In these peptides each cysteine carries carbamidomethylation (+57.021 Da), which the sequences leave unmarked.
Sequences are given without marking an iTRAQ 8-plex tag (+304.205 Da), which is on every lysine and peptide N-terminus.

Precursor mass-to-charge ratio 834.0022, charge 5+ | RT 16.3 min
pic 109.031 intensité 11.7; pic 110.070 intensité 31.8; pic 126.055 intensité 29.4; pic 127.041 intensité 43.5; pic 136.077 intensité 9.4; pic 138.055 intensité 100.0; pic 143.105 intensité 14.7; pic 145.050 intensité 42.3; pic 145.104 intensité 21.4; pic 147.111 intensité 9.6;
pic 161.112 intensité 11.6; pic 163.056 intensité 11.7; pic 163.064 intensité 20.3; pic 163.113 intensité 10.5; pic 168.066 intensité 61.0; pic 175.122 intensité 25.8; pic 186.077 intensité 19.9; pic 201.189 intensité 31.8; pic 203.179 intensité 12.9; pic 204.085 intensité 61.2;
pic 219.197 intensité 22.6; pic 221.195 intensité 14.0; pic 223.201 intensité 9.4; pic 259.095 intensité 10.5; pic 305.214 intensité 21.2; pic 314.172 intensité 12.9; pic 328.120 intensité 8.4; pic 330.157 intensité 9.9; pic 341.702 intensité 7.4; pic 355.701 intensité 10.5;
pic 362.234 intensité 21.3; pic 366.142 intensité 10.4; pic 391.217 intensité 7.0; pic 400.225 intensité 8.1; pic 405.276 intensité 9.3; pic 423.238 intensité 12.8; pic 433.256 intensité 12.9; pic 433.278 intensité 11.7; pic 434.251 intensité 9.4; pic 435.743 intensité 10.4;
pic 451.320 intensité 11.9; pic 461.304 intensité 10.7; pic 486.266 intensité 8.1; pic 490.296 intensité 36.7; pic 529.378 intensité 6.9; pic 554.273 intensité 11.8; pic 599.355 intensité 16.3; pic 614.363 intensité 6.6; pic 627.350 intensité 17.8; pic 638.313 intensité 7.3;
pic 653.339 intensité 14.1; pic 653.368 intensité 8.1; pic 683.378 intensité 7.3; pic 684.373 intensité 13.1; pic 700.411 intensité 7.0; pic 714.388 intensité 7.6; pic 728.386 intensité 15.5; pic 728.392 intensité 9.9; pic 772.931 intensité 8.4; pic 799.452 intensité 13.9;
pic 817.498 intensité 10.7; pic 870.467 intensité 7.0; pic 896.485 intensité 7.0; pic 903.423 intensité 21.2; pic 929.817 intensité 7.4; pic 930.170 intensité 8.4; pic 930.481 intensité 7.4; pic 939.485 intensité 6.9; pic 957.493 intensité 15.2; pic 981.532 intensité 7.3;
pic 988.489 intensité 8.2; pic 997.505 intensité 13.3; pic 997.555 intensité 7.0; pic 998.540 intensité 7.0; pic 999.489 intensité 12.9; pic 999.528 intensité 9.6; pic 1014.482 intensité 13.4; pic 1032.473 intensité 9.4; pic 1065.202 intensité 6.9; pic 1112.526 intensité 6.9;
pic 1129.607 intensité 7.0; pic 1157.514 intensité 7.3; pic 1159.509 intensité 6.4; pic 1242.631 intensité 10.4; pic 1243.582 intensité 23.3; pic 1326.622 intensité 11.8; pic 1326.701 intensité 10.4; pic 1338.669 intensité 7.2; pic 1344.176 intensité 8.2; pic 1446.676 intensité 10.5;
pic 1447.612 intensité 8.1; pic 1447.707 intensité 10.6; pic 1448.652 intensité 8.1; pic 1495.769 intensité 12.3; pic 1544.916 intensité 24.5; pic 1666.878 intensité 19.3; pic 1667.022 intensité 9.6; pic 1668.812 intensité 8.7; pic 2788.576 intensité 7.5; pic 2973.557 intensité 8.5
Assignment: GAGHTAAELKPNESYVMFTR plus an N-glycan near 1379 Da; its composition is open - 0.90
Observed mass: 4164.975 Da
Assignments:
y1	175.122
y3	423.238
y4	554.273
y5	653.339
y7	903.423
y8	1032.473
y10	1243.582
b1	362.234
b2	433.278
b3	490.296
b4	627.350
b5	728.392
b6	799.452
b6²⁺	400.225
b7	870.467
b7²⁺	435.743
b8	999.528
b10	1544.916
y8-H2O	1014.482
b5-H2O²⁺	355.701
b6-H2O²⁺	391.217
a2	405.276
a4	599.355
a5	700.411
HexNAc fragment oxonium	138.055
HexNAc-2H2O oxonium	168.066
HexNAc-H2O oxonium	186.077
HexNAc oxonium	204.085
HexHexNAc oxonium	366.142
Y0³⁺	929.817
Y1³⁺	997.505
Y2³⁺	1065.202
Y1²⁺	1495.769
int AEL	314.172
imm H	110.070
imm Y	136.077
tag ion	305.214

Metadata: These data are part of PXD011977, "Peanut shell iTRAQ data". The sample was taken from Arachis hypogaea. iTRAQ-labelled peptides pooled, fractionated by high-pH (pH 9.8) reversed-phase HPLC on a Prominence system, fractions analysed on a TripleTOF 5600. Sample conditions: run type: fraction series; material: shell; extract: high-pH reversed-phase peptide fraction; itraq channels: mixed treatment conditions. Protease: trypsin. The mass spectrometer used for acquisition was TripleTOF 5600.